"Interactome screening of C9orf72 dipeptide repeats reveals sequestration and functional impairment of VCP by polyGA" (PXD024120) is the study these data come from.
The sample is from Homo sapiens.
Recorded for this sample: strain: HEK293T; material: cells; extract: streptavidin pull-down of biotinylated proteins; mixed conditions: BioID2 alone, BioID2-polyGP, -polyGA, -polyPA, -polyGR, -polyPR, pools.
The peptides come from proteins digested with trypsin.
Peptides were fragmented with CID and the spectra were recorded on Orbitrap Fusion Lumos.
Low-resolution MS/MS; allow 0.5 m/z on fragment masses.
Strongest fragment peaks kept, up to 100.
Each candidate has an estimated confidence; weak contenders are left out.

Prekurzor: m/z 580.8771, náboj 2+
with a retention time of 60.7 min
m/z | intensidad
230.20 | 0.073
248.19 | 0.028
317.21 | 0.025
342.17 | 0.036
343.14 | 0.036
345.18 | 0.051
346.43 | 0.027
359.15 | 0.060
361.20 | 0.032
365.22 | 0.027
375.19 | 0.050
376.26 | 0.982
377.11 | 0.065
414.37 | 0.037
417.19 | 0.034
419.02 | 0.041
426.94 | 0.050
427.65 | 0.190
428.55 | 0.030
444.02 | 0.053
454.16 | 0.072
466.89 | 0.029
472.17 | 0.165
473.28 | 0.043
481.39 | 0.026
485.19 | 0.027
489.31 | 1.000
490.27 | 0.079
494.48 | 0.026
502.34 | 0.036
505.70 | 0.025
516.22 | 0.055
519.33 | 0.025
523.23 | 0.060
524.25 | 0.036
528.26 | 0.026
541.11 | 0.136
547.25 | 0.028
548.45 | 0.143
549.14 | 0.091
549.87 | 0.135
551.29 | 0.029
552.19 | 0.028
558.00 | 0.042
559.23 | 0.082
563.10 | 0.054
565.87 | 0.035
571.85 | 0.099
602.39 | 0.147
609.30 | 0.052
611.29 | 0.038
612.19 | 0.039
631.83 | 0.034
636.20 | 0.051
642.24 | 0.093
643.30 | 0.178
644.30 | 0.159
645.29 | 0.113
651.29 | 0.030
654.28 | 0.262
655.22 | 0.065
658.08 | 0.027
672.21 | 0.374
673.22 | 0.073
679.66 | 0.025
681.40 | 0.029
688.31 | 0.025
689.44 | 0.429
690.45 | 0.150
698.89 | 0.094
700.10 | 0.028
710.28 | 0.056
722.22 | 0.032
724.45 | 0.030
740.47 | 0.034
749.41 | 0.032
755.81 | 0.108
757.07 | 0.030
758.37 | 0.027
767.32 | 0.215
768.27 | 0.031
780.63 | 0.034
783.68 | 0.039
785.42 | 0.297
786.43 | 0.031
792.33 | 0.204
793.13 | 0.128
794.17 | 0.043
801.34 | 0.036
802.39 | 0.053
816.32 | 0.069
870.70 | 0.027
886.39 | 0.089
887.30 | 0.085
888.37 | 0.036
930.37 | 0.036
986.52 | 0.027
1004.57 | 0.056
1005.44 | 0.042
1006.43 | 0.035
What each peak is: 376.26 = y1, 489.31 = y2, 602.39 = y3, 689.44 = y4, 359.15 = b4, 472.17 = b5, 559.23 = b6, 672.21 = b7, 785.42 = b8, 654.28 = b7-H2O, 767.32 = b8-H2O, 571.85 = prec-H2O 2+, 377.11 = y1 13C, 473.28 = b5 13C, 490.27 = y2 13C, 655.22 = b7-H2O 13C, 673.22 = b7 13C, 690.45 = y4 13C, 768.27 = b8-H2O 13C, 786.43 = b8 13C
Assignment: ASSLISLLK[+229.1629]
Match confidence: 99%
Modifications: a TMT 6/10/11-plex tag on K9 | Theoretical neutral mass: 1159.7379 Da | Precursor mass error: +1.5 ppm | Bond coverage: 5 of 8 | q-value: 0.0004 | Species: Homo sapiens | Measured neutral mass: 1159.740 Da | Residues the ladder does not order: A1-L4